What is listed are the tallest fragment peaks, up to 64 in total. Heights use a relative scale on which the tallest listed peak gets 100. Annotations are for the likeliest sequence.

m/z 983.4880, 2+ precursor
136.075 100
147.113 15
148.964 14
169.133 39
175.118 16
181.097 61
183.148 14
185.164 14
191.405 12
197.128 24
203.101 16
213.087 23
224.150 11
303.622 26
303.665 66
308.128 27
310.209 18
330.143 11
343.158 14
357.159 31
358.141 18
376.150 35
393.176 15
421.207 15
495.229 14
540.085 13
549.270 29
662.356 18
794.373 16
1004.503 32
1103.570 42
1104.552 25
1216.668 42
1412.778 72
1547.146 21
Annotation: 136.08 [imm Y], 1412.78 [y12], 1216.67 [y10], 1103.57 [y9], 169.13 [internal PV-28], 376.15 [b3-18], 1004.50 [y8], 357.16 [internal C(cam)PV], 549.27 [y4], 197.13 [internal PV], 213.09 [b2-18], 662.36 [y5], 203.10 [a2], 147.11 [y1], 343.16 [internal DNL]
Ranking:
1) ETYC(cam)PVIVDNLIQ(deam)LC(cam)K (prob. 0.60)
Observed mass: 1964.961 Da

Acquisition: Species listed for the study: Caenorhabditis elegans and Homo sapiens. Digestion enzyme: trypsin. Instrument: Q Exactive HF, HCD.